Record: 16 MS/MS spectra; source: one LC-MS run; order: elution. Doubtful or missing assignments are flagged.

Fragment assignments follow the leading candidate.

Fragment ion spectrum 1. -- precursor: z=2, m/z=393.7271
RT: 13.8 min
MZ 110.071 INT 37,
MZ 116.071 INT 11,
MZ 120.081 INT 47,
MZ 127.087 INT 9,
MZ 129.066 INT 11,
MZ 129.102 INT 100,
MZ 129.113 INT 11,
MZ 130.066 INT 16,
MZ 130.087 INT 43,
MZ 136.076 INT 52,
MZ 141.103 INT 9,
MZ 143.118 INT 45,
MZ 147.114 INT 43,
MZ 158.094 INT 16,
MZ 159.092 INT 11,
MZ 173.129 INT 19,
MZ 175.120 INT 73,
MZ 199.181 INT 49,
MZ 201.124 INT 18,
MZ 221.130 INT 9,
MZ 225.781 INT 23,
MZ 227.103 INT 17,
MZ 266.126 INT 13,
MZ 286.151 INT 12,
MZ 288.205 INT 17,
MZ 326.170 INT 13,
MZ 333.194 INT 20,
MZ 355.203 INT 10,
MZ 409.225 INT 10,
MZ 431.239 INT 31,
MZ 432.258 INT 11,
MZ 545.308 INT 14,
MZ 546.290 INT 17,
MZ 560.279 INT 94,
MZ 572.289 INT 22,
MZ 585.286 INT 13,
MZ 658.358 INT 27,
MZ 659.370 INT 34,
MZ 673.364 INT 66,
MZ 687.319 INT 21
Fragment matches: nothing assigned
Ranked matches: none found

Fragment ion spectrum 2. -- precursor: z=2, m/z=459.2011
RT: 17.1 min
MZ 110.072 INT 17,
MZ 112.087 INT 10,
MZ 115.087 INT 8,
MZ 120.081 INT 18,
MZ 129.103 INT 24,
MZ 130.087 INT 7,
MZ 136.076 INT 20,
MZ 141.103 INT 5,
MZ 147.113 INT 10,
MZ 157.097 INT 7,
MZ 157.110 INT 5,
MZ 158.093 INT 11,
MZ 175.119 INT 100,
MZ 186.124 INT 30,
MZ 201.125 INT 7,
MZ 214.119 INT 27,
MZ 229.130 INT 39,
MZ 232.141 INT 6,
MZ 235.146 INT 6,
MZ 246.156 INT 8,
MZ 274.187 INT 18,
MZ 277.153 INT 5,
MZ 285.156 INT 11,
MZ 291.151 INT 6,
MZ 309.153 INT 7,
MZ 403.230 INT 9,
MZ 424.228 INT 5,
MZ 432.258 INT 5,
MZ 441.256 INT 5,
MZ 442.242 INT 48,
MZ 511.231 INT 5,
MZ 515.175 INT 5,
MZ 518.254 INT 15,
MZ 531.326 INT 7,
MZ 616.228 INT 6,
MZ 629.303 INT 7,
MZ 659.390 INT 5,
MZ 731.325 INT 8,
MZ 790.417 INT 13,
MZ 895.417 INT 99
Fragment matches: nothing assigned
Ranked matches: no reliable match

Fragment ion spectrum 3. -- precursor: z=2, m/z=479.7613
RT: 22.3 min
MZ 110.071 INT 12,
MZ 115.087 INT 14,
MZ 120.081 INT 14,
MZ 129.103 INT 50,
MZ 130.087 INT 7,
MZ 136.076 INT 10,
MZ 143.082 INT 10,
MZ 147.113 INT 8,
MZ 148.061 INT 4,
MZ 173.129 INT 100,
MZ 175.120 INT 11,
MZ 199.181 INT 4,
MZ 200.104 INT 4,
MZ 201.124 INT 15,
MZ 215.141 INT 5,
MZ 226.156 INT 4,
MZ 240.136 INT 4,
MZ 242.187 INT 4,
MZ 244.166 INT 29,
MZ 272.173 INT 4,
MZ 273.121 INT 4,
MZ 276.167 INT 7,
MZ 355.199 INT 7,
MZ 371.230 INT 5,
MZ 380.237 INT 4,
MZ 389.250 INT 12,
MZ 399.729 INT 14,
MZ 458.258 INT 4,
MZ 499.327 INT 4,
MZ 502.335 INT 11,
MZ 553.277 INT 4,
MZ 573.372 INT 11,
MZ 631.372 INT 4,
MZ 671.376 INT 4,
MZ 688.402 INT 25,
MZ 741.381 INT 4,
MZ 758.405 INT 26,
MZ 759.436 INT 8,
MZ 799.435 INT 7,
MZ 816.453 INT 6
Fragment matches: 129.103 y1-H2O; 130.087 y1-NH3; 147.113 y1; 173.129 a2; 201.124 b2; 215.141 internal TL; 226.156 y2-H2O; 240.136 b3-H2O; 244.166 y2; 273.121 internal GNT; 355.199 y3-H2O; 741.381 y7-NH3; 758.405 y7
Ranked matches:
1. SLGNTLEPK, 0.65
2. none of these, 0.35

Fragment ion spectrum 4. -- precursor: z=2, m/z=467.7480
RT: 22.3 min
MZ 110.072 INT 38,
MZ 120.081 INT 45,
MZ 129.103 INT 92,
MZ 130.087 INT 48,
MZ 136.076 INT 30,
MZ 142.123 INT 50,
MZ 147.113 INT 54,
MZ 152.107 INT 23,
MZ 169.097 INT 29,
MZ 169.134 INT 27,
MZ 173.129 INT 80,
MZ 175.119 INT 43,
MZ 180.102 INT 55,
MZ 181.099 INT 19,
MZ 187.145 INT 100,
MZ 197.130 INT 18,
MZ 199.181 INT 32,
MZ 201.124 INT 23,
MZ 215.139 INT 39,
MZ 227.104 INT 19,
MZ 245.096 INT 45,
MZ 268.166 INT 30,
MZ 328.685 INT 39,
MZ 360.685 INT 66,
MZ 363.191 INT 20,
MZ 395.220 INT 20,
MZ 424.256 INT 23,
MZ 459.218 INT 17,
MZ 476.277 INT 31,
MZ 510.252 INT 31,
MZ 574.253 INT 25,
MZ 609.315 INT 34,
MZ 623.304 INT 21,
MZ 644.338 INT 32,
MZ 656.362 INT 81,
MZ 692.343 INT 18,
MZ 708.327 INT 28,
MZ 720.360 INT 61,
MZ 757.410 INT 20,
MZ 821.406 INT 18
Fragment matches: 129.103 y1-H2O; 130.087 y1-NH3; 147.113 y1; 187.145 a2; 197.130 b2-H2O; 215.139 b2; 328.685 y6-CH4SO^2; 360.685 y6^2; 363.191 y3; 476.277 y4; 574.253 internal PM[Oxidation]LTD; 623.304 y5; 656.362 y6-CH4SO; 720.360 y6; 757.410 y7-CH4SO; 821.406 y7
Ranked matches:
1. LTPM[Oxidation]LTDK, 0.98
Chemical formula: C40H71N9O14S; Calculated mass: 933.4841 Da; Intensity explained: 48%; Backbone bonds with an ion: 6 of 7; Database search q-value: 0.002; Residues whose order the peaks leave open: T6-D7

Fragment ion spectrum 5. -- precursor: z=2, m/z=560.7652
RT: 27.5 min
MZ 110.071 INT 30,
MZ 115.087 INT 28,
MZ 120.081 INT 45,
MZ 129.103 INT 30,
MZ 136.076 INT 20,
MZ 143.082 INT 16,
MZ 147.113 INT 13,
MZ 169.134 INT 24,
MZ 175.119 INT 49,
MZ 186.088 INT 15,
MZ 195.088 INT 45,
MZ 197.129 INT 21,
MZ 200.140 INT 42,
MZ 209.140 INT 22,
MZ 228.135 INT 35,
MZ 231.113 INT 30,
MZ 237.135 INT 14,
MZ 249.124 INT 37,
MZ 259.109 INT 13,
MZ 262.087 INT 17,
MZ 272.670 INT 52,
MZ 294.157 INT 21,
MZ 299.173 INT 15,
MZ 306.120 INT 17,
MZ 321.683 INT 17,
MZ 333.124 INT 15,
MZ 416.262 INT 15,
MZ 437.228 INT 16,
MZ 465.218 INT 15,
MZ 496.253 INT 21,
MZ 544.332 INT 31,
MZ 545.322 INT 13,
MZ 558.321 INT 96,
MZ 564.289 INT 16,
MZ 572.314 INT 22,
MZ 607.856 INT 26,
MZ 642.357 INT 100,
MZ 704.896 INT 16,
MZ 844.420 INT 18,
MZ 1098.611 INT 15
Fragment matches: nothing assigned
Ranked matches: unassigned

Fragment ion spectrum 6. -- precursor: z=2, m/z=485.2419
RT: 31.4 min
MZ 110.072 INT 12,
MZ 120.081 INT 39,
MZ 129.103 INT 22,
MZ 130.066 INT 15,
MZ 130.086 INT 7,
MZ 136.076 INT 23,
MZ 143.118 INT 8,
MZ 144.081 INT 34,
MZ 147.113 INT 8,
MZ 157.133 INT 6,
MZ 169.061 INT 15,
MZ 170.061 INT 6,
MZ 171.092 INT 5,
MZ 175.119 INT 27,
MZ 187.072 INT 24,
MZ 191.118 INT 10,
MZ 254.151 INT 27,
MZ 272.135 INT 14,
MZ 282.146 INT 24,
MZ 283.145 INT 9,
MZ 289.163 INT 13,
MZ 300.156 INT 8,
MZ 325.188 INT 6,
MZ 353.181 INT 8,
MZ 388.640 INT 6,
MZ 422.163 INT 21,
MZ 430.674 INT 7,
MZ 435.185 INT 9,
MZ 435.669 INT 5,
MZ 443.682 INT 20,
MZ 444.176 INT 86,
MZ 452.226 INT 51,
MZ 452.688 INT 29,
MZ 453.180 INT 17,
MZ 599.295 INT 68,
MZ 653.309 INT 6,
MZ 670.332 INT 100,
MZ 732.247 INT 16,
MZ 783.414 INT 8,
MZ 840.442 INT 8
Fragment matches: 120.081 immonium F; 136.076 immonium Y; 169.061 b2-H2O; 175.119 y1; 187.072 b2; 272.135 y2-NH3; 282.146 b3-H2O; 289.163 y2; 300.156 b3; 353.181 b4-H2O; 452.226 y3; 599.295 y4; 653.309 y5-NH3; 670.332 y5; 783.414 y6; 840.442 y7
Ranked matches:
1. EGIAFYNR, 0.99
Chemical formula: C44H64N12O13; Calculated mass: 968.4716 Da; Intensity explained: 53%; Backbone bonds with an ion: 7 of 7; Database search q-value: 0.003; Residues whose order the peaks leave open: none

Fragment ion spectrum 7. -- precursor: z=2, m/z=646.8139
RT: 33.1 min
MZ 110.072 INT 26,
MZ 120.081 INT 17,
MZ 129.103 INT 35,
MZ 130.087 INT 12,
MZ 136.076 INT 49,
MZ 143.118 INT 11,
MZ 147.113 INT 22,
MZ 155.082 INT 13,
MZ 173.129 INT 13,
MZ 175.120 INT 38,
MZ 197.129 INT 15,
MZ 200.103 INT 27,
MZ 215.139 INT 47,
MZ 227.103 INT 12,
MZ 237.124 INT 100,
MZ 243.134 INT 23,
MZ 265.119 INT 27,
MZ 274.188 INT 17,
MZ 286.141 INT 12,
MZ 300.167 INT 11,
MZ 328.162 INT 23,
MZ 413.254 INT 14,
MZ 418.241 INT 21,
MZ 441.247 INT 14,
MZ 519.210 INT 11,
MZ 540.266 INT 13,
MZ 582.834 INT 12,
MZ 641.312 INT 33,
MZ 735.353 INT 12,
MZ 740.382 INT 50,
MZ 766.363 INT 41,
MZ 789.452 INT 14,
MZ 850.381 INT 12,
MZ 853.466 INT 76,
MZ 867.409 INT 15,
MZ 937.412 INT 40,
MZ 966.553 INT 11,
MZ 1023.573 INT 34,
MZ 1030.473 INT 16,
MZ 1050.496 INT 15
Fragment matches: nothing assigned
Ranked matches: unidentified

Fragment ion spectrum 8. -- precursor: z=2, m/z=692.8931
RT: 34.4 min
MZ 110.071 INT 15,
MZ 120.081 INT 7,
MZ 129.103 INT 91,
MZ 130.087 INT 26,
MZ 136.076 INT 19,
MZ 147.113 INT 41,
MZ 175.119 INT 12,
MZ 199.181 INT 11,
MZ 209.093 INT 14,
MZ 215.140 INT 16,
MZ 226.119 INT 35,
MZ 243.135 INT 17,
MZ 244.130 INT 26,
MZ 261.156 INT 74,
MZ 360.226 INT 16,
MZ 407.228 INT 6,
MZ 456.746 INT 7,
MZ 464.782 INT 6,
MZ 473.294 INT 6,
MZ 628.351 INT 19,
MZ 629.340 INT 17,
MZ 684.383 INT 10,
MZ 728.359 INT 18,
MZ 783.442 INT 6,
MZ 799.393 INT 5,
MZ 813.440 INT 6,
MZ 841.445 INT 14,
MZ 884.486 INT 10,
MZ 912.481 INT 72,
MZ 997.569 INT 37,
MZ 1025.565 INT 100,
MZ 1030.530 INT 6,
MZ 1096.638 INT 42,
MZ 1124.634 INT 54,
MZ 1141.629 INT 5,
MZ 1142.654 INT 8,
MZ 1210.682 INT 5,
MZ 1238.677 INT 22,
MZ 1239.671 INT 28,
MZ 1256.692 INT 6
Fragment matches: 129.103 y1-H2O; 130.087 y1-NH3; 147.113 y1; 215.140 a2; 243.135 b2; 244.130 y2-NH3; 261.156 y2; 360.226 y3; 456.746 b8^2; 464.782 y8^2; 684.383 prec-NH3^2; 728.359 b6; 841.445 b7; 884.486 a8; 912.481 b8; 997.569 a9; 1025.565 b9; 1096.638 a10; 1124.634 b10; 1142.654 y10; 1210.682 a11; 1238.677 b11; 1239.671 b11 M+1
Ranked matches:
1. LEVDRDIALVNK, 0.98
Chemical formula: C60H105N17O20; Calculated mass: 1383.7722 Da; Intensity explained: 79%; Backbone bonds with an ion: 8 of 11; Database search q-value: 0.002; Residues whose order the peaks leave open: L1-E2, V3-D4, R5-D6

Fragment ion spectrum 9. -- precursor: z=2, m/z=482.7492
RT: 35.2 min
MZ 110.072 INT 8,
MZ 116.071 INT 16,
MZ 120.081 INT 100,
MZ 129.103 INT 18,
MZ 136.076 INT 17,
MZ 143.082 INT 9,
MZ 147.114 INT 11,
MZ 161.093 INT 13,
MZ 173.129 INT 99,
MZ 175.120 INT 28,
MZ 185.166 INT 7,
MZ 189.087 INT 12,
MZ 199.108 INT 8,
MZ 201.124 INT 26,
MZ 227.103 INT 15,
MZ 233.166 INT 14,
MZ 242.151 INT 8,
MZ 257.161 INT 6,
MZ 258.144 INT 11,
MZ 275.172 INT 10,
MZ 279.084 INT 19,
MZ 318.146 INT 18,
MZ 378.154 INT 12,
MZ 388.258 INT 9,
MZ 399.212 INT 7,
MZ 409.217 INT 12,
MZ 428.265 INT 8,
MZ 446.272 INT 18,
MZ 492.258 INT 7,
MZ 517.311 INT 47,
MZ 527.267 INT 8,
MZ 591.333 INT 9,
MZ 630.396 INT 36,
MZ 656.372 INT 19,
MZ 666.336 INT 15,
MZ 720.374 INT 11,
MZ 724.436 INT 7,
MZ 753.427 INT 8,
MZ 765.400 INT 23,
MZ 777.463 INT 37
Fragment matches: 120.081 immonium F; 175.120 y1; 409.217 y7^2; 428.265 y4-CH4SO; 492.258 y4; 591.333 y5; 656.372 y6-CH4SO; 720.374 y6; 753.427 y7-CH4SO
Ranked matches:
1. FPEVLGM[Oxidation]R, 0.90
Chemical formula: C43H69N11O12S; Calculated mass: 963.4848 Da; Intensity explained: 26%; Backbone bonds with an ion: 5 of 7; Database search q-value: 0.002; Residues whose order the peaks leave open: L5-M7
Looks chimeric with: STFLASAIR/2 at m/z 483.27, with 189.087 b2; 446.272 y4; 517.311 y5; 630.396 y6; 777.463 y7

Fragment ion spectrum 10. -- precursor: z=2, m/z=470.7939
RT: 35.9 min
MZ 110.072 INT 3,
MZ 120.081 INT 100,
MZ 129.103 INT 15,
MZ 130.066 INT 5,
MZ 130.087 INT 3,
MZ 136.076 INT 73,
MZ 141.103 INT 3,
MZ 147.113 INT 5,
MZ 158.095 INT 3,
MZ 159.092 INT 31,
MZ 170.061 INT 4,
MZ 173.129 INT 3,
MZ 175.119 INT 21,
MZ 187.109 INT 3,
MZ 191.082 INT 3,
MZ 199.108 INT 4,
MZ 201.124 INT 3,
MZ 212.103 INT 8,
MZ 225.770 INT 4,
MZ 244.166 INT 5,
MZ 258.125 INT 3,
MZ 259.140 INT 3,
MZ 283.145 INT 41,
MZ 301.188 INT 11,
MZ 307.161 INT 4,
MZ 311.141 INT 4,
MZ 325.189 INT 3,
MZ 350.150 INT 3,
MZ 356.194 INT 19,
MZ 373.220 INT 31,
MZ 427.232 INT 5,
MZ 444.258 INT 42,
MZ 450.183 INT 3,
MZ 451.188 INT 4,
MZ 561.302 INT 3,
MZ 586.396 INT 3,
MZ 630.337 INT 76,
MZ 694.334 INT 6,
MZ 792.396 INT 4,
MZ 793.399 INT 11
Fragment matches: nothing assigned
Ranked matches: unassigned

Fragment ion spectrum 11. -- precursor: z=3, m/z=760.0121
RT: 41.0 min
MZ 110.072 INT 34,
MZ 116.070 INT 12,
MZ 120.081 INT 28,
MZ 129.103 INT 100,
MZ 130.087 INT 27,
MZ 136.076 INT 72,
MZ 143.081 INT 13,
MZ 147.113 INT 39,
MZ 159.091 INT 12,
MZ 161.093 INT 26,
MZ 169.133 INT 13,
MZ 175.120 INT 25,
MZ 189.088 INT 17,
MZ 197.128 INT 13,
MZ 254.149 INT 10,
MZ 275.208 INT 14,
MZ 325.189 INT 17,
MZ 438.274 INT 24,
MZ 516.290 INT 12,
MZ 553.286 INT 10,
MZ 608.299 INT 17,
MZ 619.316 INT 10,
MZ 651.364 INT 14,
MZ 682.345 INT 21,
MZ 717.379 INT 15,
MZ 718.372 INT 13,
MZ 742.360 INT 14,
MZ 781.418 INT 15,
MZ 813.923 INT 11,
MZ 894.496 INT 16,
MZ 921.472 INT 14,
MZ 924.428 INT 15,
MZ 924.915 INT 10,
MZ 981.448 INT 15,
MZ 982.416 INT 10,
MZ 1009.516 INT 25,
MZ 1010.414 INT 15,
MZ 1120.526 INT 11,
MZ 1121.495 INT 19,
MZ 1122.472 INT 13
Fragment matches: nothing assigned
Ranked matches: none found

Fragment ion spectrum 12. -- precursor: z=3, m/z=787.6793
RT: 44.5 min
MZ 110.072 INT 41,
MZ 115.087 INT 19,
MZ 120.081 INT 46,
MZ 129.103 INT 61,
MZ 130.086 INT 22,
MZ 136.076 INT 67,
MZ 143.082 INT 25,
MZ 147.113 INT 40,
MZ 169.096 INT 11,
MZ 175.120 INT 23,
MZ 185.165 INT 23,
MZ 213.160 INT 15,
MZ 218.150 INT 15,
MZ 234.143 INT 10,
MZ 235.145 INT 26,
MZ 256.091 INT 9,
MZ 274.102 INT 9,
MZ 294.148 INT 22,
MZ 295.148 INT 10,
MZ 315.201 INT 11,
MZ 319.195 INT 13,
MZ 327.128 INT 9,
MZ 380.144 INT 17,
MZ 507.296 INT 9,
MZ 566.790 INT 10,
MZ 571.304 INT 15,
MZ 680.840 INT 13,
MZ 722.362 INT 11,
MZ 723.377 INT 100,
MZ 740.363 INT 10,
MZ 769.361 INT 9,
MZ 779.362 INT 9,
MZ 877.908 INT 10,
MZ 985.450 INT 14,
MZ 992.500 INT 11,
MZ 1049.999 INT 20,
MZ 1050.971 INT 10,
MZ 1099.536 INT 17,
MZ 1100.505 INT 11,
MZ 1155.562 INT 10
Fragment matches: 110.072 immonium H; 115.087 a2; 120.081 immonium F; 129.103 y1-H2O; 130.086 y1-NH3; 136.076 immonium Y; 143.082 b2; 147.113 y1; 234.143 y2; 256.091 internal ADS-H2O; 274.102 internal ADS; 315.201 y3-H2O
Ranked matches:
1. AAADSAFEDSDDAEYFHVSVSK, 0.50
2. none of these, 0.50

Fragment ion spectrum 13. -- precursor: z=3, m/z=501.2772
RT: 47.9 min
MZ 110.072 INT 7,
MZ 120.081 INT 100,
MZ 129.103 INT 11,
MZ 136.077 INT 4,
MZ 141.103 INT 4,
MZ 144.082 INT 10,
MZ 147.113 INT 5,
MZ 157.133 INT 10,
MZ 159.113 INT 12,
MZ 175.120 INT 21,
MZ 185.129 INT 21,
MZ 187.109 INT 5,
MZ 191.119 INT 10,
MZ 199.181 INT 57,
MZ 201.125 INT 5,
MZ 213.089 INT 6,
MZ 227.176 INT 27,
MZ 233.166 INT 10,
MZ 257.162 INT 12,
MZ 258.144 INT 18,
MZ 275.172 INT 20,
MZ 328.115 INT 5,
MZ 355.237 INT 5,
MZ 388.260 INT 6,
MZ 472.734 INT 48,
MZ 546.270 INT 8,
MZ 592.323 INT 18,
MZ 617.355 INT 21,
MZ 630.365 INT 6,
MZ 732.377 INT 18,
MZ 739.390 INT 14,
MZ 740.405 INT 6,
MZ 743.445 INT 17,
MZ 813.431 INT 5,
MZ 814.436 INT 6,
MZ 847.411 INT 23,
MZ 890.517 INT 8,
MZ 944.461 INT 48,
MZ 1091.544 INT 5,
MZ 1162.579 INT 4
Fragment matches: nothing assigned
Ranked matches: none found

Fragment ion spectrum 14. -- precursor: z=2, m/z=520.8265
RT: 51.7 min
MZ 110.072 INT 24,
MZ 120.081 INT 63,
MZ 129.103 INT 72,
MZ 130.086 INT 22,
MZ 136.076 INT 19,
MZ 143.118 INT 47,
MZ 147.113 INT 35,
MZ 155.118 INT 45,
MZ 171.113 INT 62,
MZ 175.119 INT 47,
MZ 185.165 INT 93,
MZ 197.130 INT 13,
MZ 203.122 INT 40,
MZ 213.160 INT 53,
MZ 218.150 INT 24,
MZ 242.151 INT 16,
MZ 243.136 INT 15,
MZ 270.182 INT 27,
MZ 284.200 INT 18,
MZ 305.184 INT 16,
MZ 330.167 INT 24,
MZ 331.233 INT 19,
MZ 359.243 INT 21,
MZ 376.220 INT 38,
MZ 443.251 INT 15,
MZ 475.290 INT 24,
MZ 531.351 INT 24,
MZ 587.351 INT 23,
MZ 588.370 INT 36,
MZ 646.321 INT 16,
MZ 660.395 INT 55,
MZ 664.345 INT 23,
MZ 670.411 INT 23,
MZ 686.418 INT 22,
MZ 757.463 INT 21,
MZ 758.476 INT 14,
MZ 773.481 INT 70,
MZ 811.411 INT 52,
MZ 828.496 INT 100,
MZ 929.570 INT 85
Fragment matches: 175.119 y1; 185.165 a2; 213.160 b2; 242.151 internal VAA; 284.200 b3; 359.243 y3; 587.351 y5; 686.418 y6; 757.463 y7; 828.496 y8
Ranked matches:
1. LVAAVLDALR, 0.95
Chemical formula: C47H85N13O13; Calculated mass: 1039.6390 Da; Intensity explained: 28%; Backbone bonds with an ion: 6 of 9; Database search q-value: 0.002; Residues whose order the peaks leave open: L1-V2, L6-D7, A8-L9

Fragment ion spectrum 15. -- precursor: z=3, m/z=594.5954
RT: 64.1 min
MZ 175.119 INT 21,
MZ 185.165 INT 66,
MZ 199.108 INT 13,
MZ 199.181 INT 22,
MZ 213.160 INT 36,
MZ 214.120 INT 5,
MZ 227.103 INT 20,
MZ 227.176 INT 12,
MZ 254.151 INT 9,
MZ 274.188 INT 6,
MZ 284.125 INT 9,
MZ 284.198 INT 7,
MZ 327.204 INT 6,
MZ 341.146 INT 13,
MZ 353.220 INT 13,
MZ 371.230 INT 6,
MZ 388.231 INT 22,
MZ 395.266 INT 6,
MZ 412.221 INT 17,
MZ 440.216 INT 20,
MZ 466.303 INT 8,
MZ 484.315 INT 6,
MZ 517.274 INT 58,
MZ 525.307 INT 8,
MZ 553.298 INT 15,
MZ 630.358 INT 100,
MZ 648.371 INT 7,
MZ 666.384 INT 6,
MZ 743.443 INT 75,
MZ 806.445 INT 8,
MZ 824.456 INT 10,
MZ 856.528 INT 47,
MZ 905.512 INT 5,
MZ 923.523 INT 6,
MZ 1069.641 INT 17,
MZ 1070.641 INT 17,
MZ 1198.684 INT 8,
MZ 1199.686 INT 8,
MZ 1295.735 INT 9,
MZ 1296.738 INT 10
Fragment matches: nothing assigned
Ranked matches: no confident match
Several fragments fit a peptide of similar m/z: LVASLPEGGVLLLENVR/3 at m/z 593.69, with 175.119 y1; 213.160 b2; 274.188 y2; 284.198 b3; 371.230 b4; 388.231 y3; 484.315 b5; 517.274 y4; 630.358 y5; 743.443 y6; 824.456 b9; 856.528 y7; 923.523 b10; 1069.641 y10; 1198.684 y11; 1295.735 y12

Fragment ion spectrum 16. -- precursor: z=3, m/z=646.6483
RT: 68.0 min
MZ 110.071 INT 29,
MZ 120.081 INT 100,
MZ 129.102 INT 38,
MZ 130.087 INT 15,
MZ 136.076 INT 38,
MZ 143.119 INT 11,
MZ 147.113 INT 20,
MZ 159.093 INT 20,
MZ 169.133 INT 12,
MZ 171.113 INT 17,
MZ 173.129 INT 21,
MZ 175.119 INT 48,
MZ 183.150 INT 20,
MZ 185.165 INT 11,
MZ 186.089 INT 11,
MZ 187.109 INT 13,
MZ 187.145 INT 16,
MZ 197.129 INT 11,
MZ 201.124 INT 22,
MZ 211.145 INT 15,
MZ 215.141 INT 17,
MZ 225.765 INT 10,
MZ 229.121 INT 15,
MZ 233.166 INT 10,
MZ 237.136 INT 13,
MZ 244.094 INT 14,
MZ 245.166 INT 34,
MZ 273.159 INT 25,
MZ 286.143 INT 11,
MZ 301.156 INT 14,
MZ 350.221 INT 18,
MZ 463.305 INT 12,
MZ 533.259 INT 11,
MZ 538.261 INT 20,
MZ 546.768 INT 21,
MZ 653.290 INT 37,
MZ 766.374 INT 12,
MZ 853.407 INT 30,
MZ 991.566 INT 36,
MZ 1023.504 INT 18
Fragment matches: nothing assigned
Ranked matches: none found

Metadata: The sample was prepared from Triticum aestivum. GFP-tagged wheat proteins TaRACK1B, TaSGT1 and TaHSP90 were transiently expressed in wheat protoplasts and immunoprecipitated to identify their co-purifying interacting proteins by LC-MS/MS. Each run holds the pull-down of one bait protein. Sample details: material: protoplasts; genotype: transient expression of TaSGT1-GFP; treatment: bait TaSGT1-GFP; time: 16 h after transfection; extract: immunoprecipitation eluate. Peptides were produced with trypsin as the protease. Fragmentation was done with HCD.